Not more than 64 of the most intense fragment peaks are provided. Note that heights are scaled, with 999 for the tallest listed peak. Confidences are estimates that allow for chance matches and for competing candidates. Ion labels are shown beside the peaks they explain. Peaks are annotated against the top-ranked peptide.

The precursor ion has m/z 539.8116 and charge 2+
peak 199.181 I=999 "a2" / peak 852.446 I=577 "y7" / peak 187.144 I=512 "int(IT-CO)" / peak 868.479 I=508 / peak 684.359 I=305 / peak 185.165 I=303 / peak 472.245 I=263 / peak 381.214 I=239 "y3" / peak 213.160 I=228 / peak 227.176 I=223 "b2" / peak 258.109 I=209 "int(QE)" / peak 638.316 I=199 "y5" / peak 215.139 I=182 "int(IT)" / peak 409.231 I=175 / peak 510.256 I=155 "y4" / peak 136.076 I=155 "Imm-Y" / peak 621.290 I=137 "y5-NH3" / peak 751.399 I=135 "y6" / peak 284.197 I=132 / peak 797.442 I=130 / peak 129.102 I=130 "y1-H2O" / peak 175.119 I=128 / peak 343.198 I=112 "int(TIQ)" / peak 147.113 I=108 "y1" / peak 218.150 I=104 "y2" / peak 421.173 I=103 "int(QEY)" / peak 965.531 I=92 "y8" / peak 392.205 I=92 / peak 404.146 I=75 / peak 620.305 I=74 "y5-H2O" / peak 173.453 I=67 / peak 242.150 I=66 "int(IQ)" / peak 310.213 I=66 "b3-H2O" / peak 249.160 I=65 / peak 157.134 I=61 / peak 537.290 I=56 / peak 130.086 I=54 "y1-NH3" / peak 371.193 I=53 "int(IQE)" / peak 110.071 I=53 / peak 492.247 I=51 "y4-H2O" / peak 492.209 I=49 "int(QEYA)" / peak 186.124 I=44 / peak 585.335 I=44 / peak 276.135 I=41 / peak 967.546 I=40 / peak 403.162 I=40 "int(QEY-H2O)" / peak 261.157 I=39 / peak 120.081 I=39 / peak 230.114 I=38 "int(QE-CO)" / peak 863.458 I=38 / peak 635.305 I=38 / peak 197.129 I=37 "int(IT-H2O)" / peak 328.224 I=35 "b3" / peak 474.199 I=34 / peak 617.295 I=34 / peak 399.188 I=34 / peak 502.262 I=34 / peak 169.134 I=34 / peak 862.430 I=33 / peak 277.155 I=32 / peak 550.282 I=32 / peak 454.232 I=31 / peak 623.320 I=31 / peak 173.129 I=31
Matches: {"IITIQEYAK": "99%"}
Modifications: none
Molecular formula: C50H83N11O15
Calculated monoisotopic mass: 1077.6070 Da
Explained intensity: 60%
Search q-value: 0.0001
Protein match: Signal peptide peptidase SppA, 67K type (sppA, D5REW1)
Protein's organism: Fusobacterium nucleatum
Neutral mass: 1077.609 Da

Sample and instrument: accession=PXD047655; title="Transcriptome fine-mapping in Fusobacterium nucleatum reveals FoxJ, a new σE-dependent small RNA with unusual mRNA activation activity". Sample source (organism): Fusobacterium nucleatum subsp. nucleatum ATCC 23726. The sample: strain: ATCC 23726; material: cells; genome: NZ_CP028109.1. Cleavage enzyme: trypsin. MS/MS on Orbitrap Fusion, fragmentation by HCD.